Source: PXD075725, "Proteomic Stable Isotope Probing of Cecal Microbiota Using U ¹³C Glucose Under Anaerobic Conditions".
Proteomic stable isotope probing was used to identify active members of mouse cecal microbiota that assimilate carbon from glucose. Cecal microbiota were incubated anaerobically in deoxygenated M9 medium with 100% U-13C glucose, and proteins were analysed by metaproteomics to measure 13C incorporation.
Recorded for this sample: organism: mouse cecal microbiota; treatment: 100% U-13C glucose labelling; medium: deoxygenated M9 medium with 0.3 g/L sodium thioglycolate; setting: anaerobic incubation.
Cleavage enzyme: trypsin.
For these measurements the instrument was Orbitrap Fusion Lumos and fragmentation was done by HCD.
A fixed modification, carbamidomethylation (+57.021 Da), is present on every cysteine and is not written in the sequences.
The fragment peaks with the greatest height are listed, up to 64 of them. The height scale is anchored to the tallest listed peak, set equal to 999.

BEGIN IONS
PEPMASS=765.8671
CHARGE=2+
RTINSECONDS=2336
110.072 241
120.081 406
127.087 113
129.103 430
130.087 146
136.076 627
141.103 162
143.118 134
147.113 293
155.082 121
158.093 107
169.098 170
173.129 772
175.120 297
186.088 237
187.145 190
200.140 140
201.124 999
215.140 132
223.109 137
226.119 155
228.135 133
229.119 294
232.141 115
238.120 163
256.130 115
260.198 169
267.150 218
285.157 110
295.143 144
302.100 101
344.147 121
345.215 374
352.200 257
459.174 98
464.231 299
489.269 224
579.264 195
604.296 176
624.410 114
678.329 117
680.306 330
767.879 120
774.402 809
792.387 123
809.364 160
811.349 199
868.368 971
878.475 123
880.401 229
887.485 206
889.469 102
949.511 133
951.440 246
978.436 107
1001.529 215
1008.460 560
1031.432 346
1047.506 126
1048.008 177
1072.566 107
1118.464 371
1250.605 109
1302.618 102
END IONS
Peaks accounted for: y1 = 147.113 | y3 = 345.215 | y5 = 489.269 | y6 = 604.296 | y8 = 774.402 | y9 = 887.485 | y10 = 1001.529 | y11 = 1072.566 | y13 = 1302.618 | b2 = 229.119 | b3 = 344.147 | b4 = 459.174 | y1-H2O = 129.103 | y1-NH3 = 130.087 | a2 = 201.124 | int. NIG = 285.157 | int. DDA = 302.100
Leading candidate: DLDDANIGLN(deam)GSPTK - 0.99
Mods: deamidation on N10 | Formula: C63H103N17O27 | Theoretical neutral mass: 1529.7209 Da | Precursor error: -0.8 ppm | Matched intensity: 31%